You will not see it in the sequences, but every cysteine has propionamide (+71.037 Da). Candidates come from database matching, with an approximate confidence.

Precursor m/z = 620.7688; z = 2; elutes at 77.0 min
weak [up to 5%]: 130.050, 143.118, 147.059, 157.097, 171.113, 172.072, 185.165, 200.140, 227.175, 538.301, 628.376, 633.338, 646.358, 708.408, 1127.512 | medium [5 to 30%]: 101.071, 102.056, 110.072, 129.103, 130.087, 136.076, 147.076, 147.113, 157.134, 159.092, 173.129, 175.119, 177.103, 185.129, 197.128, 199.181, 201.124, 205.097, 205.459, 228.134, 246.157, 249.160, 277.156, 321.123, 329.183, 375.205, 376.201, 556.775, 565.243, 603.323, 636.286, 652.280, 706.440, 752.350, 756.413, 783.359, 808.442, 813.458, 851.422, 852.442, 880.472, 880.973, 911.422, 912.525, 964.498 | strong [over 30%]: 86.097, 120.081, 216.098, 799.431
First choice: GFDPTASPFCQ
Confidence: highly likely, 90%
Formula: C55H77N13O18S | Precursor mass error: +0.0 ppm | Explained intensity: 13% | Bonds covered: 5 of 10 | Protein: Zinc finger CCCH domain-containing protein 4 (ZC3H4, Q9UPT8) | Protein's organism: Homo sapiens | Neutral mass: 1239.523 Da | Residues the ladder does not order: G1-F2, D3-A6, P8-F9
Assignments:
| m/z | ion |
|---|---|
| 120.08 | F immonium |
| 321.12 | y2 |
| 147.08 | y1 |
| 177.10 | a2 |
| 101.07 | Q immonium |
| 565.24 | y4 |
| 652.28 | y5 |
| 205.10 | b2 |
| 130.05 | y1-17 |

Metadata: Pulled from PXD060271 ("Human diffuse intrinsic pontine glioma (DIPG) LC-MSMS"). Organism of origin: Homo sapiens. For digestion, trypsin was used. The instrument was Q Exactive HF, and the fragmentation method was HCD.